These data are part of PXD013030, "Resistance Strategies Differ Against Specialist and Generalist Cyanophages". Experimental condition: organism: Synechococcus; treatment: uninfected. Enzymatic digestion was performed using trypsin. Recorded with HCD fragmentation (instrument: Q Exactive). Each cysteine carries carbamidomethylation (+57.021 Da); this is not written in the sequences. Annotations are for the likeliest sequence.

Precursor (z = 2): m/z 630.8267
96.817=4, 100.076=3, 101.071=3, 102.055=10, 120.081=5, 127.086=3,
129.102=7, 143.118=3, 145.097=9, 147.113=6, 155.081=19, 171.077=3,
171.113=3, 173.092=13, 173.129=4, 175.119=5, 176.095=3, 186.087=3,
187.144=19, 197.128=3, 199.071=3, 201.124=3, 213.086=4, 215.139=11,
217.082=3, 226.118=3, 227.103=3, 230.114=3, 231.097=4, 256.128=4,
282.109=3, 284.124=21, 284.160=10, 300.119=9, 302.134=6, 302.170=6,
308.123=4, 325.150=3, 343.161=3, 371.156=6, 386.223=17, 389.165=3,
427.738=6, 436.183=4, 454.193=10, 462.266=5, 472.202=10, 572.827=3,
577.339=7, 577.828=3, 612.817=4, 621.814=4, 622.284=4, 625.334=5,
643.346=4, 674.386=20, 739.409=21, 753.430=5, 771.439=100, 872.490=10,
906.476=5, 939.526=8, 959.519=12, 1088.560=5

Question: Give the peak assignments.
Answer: imm. E (102.055), imm. F (120.081), y1-H2O (129.102), a2 (145.097), y1 (147.113), b2-H2O (155.081), b2 (173.092), internal-ES-H2O (199.071), internal-TE-H2O (213.086), internal-ES (217.082), internal-TE (231.097), b3-H2O (284.124), b3 (302.134), b4-H2O (371.156), y7++ (386.223), b4 (389.165), y8-H2O++ (427.738), y4-H2O (462.266), b5-H2O (472.202), y5 (577.339), internal-PPPSFV (625.334), y6 (674.386), y7-H2O (753.430), y7 (771.439), y8 (872.490), y9 (959.519), y10 (1088.560)

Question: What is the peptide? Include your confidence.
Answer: ATESTPPPSFVK
Certainty: 99%